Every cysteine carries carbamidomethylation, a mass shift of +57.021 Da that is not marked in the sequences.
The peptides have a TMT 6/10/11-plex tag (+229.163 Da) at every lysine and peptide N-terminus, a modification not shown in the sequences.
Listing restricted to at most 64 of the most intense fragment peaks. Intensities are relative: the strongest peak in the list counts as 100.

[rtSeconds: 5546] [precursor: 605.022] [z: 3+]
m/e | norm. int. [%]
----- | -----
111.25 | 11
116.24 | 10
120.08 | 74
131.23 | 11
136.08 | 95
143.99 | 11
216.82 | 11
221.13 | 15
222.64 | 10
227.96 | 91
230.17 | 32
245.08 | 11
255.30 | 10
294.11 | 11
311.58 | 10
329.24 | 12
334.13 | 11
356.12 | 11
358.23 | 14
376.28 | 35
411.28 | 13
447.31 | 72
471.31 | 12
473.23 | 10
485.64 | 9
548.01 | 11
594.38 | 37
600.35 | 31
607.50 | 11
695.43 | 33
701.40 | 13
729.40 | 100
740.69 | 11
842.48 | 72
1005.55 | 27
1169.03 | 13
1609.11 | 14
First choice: QIEELYLTFAK (very high)
PTMs: only the fixed ones; Formula: C80[13C]8H139N15[15N]2O23; Monoisotopic mass: 1812.0439 Da; Matched intensity: 66%; Backbone bonds with an ion: 10 of 10; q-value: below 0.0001; Protein match: Spectrin alpha chain (alpha-Spec, P13395); Position in protein: 2036-2046; Protein's organism: Drosophila melanogaster; Precursor neutral mass: 1812.044 Da; Stretches of unproven order: none
Marked peaks: {"376.28": "y1 +K", "447.31": "y2 +A", "594.38": "y3 +F", "695.43": "y4 +T", "358.23": "b1 +Q", "471.31": "b2 +I", "600.35": "b3 +E", "729.40": "b4 +E", "842.48": "b5 +L", "1005.55": "b6 +Y", "701.40": "a4", "120.08": "F immonium", "136.08": "Y immonium", "230.17": "tag ion"}

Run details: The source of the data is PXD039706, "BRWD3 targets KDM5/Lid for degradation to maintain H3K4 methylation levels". The sample analysed here came from Drosophila melanogaster. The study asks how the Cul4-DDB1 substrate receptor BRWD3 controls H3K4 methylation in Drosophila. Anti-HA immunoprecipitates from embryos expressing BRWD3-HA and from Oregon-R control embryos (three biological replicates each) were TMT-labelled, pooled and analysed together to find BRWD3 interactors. Experimental condition: material: embryos; time: 18-24 h after egg laying; extract: anti-HA immunoprecipitation; mixed conditions: BRWD3-HA IP and Oregon-R control IP, 3 replicates each. The sample was digested using trypsin. The instrument was Orbitrap Fusion, and the fragmentation method was HCD.